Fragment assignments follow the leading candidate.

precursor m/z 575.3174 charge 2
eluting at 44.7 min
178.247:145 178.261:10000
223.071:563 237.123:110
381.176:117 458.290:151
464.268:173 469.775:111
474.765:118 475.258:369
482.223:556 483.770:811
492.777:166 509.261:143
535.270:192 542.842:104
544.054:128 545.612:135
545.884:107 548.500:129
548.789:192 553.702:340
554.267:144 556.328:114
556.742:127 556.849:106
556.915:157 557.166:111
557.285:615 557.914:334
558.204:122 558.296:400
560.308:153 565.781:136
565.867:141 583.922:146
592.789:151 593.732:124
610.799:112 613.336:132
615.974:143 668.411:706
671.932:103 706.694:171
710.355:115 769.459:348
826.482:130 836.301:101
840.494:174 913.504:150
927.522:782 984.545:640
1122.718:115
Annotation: 237.123 -> y2 | 381.176 -> y4 | 482.223 -> y5 | 668.411 -> b6 | 769.459 -> b7 | 826.482 -> b8 | 913.504 -> b9 | 984.545 -> b10 | 492.777 -> b10^2 | 483.770 -> b10-H2O^2
ID: KQLNAITGSAF (0.98)
Modified residues: none
Molecular formula: C51H84N14O16
Calculated monoisotopic mass: 1148.6190 Da
Mass error: +1.1 ppm
Explained intensity: 17%
Measured neutral mass: 1148.620 Da

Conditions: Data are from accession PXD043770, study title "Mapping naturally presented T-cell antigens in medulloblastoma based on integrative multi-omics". Species of origin: Homo sapiens. A protease was not used on the sample before the peptides were measured. Fragmentation by CID; spectra measured on Orbitrap Fusion Lumos.